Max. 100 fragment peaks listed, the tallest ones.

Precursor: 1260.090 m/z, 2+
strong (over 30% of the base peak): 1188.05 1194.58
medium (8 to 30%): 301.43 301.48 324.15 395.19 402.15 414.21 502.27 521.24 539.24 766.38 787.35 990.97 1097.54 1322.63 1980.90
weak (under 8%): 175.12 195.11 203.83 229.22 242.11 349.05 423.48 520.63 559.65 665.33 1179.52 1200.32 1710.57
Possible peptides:
#1 SGPPEAPSTGTGSAQPPSFTYAQQR: good
Molecular formula: C108H163N31O39; Share of listed intensity explained: 74%; Bonds covered: 10 of 24; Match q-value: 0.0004; Order not shown by the fragments: S1-G2, P4-A6, P7-A14, P17-F19, A22-Q24
Interpreted peaks: 175.12 y1, 195.11 int. PP, 242.11 b3, 324.15 int. PPE, 395.19 int. PPEA, 414.21 y3-NH3, 502.27 y4, 521.24 b6-H2O, 539.24 b6, 665.33 y5, 766.38 y6, 990.97 y19^2, 1097.54 y9, 1179.52 b14-H2O, 1188.05 y23^2, 1194.58 y10, 1322.63 y11, 1980.90 y19

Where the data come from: Sampled organism(s): Sus scrofa domesticus. The peptides result from digestion with trypsin. Fragmentation was carried out by HCD, with Q Exactive HF as the instrument.